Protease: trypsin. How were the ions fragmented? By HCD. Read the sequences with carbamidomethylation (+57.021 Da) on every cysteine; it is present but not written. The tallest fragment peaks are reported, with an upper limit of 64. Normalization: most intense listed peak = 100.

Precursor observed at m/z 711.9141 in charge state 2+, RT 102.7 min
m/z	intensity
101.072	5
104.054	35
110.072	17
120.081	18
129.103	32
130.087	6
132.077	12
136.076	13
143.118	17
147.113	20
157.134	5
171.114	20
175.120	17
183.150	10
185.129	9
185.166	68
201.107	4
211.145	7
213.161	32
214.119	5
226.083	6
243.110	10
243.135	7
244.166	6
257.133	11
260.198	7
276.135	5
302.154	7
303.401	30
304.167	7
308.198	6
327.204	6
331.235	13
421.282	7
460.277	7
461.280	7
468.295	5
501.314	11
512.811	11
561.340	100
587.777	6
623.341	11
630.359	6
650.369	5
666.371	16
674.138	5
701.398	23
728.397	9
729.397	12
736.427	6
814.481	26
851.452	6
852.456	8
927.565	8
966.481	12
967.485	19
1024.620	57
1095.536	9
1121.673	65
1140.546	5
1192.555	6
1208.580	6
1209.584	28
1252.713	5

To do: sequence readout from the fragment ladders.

With m/z 711.9141 and charge 2+, the precursor has a neutral mass of 1421.814 Da.

The y series goes from the C-terminus, and its starting value is water plus a proton (19.018):
y1 175.120: +156.102 = R
y(n) 501.314: +326.194 = residues not identified by this step
y(n) 630.359: +129.045 = E
y(n) 701.398: +71.039 = A
y(n) 814.481: +113.083 = L/I
y(n) 927.565: +113.084 = L/I
y(n) 1024.620: +97.055 = P
y(n) 1121.673: +97.053 = P
y(n) 1252.713: +131.040 = M
Last y -> MH+ (whole peptide): 170.11 = a gap consistent with A + V, or G + L/I

The b series goes from the N-terminus, and its starting value is a proton (1.007):
b2 171.114: +170.107 = a gap consistent with A + V, or G + L/I
b3 302.154: +131.040 = M

Result: (170.107 Da)MPPLLAE(326.194 Da)R, incomplete where a mass is shown. Any L could be I.

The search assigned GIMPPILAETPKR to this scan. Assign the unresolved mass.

The gap of 170.107 is GI, calculated 170.106.
The gap of 326.194 is TPK, calculated 326.195.
Total: 1421.806 Da calculated, 1421.814 Da from the precursor.

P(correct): 0.99
Fragment matches:
104.054: Imm-M
143.118: a2
157.134: internal LA-CO
171.114: b2
175.120: y1
183.150: internal PI-CO
185.129: internal LA
211.145: internal PI
302.154: b3
308.198: internal PPI
421.282: internal PPIL
501.314: y4
512.811: y9 2+
561.340: y10 2+
630.359: y5
701.398: y6
814.481: y7
927.565: y8
1024.620: y9
1121.673: y10
1252.713: y11
Likely interfering peptide: IVNQDDLYEALK [z=2] - y1 147.113, b2 213.161, y2 260.198, b3 327.204, y3 331.235, y4 460.277, y5 623.341, y6 736.427, y7 851.452, y8 966.481, y10 1208.580